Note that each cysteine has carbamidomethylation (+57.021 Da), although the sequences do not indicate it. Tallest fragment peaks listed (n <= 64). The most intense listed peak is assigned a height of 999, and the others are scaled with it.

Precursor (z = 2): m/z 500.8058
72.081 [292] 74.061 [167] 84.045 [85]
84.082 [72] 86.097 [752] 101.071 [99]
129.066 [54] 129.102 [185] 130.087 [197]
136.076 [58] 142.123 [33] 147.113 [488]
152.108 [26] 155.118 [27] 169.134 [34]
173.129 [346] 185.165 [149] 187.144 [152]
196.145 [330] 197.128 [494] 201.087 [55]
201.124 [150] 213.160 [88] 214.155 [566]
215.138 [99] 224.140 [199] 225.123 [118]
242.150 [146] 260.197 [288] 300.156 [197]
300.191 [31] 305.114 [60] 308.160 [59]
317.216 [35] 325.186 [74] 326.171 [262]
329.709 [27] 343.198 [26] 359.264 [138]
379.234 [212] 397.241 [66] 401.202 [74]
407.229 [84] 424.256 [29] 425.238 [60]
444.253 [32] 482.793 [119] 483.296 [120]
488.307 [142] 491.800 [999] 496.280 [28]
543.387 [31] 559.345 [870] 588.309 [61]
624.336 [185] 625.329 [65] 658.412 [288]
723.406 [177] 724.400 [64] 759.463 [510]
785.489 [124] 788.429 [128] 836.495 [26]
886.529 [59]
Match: QLTVAEVIK
How sure: 0.99
Modifications: none
Elemental formula: C45H81N11O14
Theoretical neutral mass: 999.5964 Da
Error: +0.6 ppm
Neutral mass: 999.597 Da
Order taken from the database: Q1-L2
Explained peaks:
72.081 [292] [imm(V)] 74.061 [167] [imm(T)] 84.045 [85] [imm(E-18)]
84.082 [72] [imm(K-17)] 86.097 [752] [imm(L/I)] 101.071 [99] [a1]
129.066 [54] [n/a] 129.102 [185] [y1-18] 130.087 [197] [y1-17]
136.076 [58] [n/a] 142.123 [33] [n/a] 147.113 [488] [y1]
152.108 [26] [n/a] 155.118 [27] [n/a] 169.134 [34] [n/a]
173.129 [346] [int TV-28] 185.165 [149] [int VI-28] 187.144 [152] [n/a]
196.145 [330] [n/a] 197.128 [494] [n/a] 201.087 [55] [int AE]
201.124 [150] [int TV] 213.160 [88] [int VI] 214.155 [566] [a2]
215.138 [99] [n/a] 224.140 [199] [b2-18] 225.123 [118] [b2-17]
242.150 [146] [b2] 260.197 [288] [y2] 300.156 [197] [int VAE]
300.191 [31] [n/a] 305.114 [60] [n/a] 308.160 [59] [n/a]
317.216 [35] [n/a] 325.186 [74] [b3-18] 326.171 [262] [b3-17]
329.709 [27] [y6^2+] 343.198 [26] [b3] 359.264 [138] [y3]
379.234 [212] [n/a] 397.241 [66] [n/a] 401.202 [74] [int TVAE]
407.229 [84] [n/a] 424.256 [29] [b4-18] 425.238 [60] [b4-17]
444.253 [32] [n/a] 482.793 [119] [n/a] 483.296 [120] [n/a]
488.307 [142] [y4] 491.800 [999] [prec-18^2+] 496.280 [28] [b5-17]
543.387 [31] [n/a] 559.345 [870] [y5] 588.309 [61] [n/a]
624.336 [185] [b6-18] 625.329 [65] [n/a] 658.412 [288] [y6]
723.406 [177] [b7-18] 724.400 [64] [n/a] 759.463 [510] [y7]
785.489 [124] [n/a] 788.429 [128] [n/a] 836.495 [26] [b8-18]
886.529 [59] [n/a]
Probably co-isolated: ITNQLLGLK, 2+, precursor 500.31. Ions: b2 215.138, y3 317.216, y5 543.387, y7 785.489, y8 886.529

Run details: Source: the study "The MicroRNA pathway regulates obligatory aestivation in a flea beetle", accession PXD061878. The sample analysed here came from Psylliodes chrysocephalus. Sample conditions: material: whole body, adult females (pool of 4). The digestion used trypsin. Instrument used: Q Exactive. Fragmentation used: HCD.